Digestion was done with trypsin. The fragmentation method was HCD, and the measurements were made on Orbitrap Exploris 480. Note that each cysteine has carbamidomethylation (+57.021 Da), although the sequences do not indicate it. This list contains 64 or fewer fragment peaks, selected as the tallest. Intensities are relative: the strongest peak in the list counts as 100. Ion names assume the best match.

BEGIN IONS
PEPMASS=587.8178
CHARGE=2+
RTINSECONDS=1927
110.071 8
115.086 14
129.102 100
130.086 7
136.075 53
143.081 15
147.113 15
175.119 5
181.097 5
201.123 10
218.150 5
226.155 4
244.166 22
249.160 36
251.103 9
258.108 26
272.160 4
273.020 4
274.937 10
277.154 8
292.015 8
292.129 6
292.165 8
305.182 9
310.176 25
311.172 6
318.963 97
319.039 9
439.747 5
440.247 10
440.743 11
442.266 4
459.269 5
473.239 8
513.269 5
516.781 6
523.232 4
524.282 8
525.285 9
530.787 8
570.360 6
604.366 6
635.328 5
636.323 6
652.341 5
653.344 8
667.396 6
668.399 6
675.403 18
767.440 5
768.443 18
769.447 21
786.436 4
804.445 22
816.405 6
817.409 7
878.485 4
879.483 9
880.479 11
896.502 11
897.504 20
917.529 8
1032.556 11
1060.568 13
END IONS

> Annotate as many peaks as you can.
147.113	y1 +K
604.366	y5
675.403	y6 +A
804.445	y7 +E
917.529	y8 +L
459.269	y8++
1032.556	y9 +D
516.781	y9++
143.081	b2 +AA
258.108	b3 +D
129.102	y1-H2O
130.086	y1-NH3
786.436	y7-H2O
115.086	a2

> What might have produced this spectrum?
AADLEASKLEK, probability 0.99

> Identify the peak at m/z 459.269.
m/z 459.269 represents y8++, namely the last 8 residues (LEASKLEK), charge 2+.

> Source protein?
(rape) hypothetical protein (DARMORV10_A03P24750.1, A0A816VRH3, Brassica napus), residues 129 to 139 (other genes whose proteins hold it: 1).